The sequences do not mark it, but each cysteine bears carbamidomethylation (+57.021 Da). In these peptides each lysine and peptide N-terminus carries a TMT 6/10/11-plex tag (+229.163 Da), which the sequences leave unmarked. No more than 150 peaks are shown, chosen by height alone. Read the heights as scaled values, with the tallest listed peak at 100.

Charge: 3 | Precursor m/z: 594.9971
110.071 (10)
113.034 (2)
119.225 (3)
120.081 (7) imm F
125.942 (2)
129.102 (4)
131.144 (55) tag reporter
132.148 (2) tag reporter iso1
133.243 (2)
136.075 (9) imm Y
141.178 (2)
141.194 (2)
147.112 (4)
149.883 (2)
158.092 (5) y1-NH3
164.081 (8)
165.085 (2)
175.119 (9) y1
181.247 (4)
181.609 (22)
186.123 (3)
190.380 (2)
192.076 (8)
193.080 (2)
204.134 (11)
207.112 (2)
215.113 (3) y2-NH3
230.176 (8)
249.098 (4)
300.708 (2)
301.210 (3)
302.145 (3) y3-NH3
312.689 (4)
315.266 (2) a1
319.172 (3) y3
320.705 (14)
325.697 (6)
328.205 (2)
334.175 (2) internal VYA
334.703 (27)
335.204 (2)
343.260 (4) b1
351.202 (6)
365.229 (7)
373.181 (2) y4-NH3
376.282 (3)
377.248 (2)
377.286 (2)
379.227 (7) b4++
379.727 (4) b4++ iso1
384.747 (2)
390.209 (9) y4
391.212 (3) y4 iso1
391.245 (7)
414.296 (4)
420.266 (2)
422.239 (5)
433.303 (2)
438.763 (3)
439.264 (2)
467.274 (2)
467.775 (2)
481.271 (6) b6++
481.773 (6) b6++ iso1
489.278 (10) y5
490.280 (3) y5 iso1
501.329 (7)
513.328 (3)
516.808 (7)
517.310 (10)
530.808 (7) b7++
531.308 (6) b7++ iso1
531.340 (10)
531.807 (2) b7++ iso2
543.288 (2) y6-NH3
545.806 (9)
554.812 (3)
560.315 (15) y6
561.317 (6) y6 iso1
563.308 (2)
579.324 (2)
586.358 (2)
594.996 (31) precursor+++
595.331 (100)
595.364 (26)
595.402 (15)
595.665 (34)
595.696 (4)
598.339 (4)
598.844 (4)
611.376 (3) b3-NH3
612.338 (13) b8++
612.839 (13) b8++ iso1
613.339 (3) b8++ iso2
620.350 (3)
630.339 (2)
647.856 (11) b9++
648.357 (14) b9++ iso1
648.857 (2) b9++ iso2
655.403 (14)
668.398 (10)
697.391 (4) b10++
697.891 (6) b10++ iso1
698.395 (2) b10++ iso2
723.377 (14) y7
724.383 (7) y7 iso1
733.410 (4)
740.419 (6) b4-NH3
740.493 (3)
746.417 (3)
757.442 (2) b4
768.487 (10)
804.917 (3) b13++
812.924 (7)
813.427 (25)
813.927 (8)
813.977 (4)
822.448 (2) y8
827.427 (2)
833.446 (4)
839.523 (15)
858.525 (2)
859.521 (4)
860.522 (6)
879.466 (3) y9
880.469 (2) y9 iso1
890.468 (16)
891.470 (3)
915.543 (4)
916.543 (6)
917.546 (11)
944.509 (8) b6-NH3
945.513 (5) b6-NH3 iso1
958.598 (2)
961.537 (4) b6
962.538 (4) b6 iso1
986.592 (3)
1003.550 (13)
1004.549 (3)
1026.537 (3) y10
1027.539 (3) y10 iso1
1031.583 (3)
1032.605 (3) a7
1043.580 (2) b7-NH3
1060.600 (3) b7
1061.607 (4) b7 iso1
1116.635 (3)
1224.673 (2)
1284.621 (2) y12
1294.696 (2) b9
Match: LREEFGVYAVASGR (confidence 0.99)
Modified residues: only the fixed ones
Elemental formula: C77[13C]4H128N21[15N]O23
Mass error: +3.8 ppm
Share of listed intensity explained: 37%
Bond coverage: 11 of 13
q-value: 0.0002
Protein's organism: Escherichia coli
Observed mass: 1781.969 Da

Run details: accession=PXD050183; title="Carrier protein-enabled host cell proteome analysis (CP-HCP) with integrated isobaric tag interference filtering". The sample derives from Escherichia coli. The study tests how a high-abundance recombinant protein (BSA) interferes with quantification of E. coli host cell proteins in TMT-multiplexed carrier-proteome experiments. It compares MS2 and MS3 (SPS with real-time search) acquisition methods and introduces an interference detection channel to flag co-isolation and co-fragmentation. Recorded for this sample: strain: DH5-alpha; material: cell lysate digest; medium: LB broth. The proteins had been digested by trypsin. MS2 spectra: HCD, acquired on Orbitrap Fusion.